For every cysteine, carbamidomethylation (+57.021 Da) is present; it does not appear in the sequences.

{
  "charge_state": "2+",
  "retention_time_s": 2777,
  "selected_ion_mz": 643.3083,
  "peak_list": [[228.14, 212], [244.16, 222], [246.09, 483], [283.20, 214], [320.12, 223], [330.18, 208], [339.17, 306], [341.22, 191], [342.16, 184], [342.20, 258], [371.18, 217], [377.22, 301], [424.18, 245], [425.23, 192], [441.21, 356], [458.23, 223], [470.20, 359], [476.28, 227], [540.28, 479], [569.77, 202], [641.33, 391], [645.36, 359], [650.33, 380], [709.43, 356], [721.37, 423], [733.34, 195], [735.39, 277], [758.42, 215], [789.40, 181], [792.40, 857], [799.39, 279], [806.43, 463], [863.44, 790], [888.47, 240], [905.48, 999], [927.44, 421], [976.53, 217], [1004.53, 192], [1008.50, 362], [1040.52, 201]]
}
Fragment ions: y(4) at 540.28, y(6) +MQ at 799.39, y(8) +GA at 927.44, y(9) +L at 1040.52, b(2) +MN at 246.09, y(3)-CH4SO at 377.22, y(6)-CH4SO at 735.39, y(8)-CH4SO at 863.44, y(9)-CH4SO at 976.53, b(5)-NH3 at 470.20
Peptide call: MNLGAMQVM[Oxidation]FK [highly likely, 85%]; anything else [less likely, 15%]
Modifications: oxidation on M9 | Monoisotopic mass: 1284.6029 Da | Mass error: -0.6 ppm | Precursor neutral mass: 1284.602 Da

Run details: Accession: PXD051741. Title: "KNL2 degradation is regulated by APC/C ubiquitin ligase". The biological material was derived from Arabidopsis thaliana. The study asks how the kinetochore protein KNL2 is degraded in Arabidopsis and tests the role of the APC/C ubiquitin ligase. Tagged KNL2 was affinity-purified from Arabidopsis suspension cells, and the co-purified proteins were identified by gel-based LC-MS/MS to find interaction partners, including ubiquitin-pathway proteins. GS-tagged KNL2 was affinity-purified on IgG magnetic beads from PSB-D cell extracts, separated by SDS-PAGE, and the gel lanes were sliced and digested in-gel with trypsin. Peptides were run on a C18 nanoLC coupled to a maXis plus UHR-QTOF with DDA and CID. Experimental condition: extract: IgG bead affinity purification, in-gel tryptic digest. Digestion of the proteins employed trypsin. MS used: maXis.